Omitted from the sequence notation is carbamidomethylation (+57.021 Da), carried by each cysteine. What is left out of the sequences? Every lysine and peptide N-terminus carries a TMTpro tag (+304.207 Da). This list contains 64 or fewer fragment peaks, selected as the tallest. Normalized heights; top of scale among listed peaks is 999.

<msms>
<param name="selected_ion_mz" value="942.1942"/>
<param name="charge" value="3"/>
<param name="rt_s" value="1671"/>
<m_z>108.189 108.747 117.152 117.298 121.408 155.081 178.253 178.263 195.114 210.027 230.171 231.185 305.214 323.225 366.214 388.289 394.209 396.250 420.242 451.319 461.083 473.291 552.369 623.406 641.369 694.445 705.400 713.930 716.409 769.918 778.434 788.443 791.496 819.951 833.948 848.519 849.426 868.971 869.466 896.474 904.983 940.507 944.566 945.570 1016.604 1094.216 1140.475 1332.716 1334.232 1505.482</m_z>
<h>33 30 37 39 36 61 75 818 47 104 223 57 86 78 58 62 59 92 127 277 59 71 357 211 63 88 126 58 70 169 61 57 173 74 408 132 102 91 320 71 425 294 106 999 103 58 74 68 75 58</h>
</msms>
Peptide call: DTQAEKQEQAAAPGPAATK
Probability: 0.99
Could also be: -
Molecular formula: C103[13C]21H205N27[15N]6O40; Bonds covered: 15 of 18; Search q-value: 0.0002; Protein: Cell cycle exit and neuronal differentiation protein 1 (Cend1, Q9JKC6); Protein's organism: Mus musculus; Measured neutral mass: 2823.561 Da; Residues the ladder does not order: T2-E5
Identified fragments: 155.081 (internal PG); 305.214 (whole tag); 394.209 (internal PGPAA); 396.250 (y5²⁺); 420.242 (b1); 451.319 (y1); 473.291 (y7²⁺); 552.369 (y2); 623.406 (y3); 641.369 (b6²⁺); 694.445 (y4); 705.400 (b7²⁺); 769.918 (b8²⁺); 791.496 (y5); 833.948 (b9²⁺); 848.519 (y6); 849.426 (b5); 869.466 (b10²⁺); 896.474 (b11-NH3²⁺); 904.983 (b11²⁺); 940.507 (b12²⁺); 945.570 (y7); 1016.604 (y8)

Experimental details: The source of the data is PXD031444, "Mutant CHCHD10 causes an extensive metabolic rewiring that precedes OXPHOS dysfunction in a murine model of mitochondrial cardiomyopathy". Species of origin: Mus musculus. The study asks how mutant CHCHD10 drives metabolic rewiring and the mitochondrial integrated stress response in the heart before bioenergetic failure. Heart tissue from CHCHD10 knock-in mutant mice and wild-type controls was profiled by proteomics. Sample conditions: material: heart. The proteins underwent trypsin digestion. Fragmentation: HCD; instrument: Orbitrap Fusion Lumos.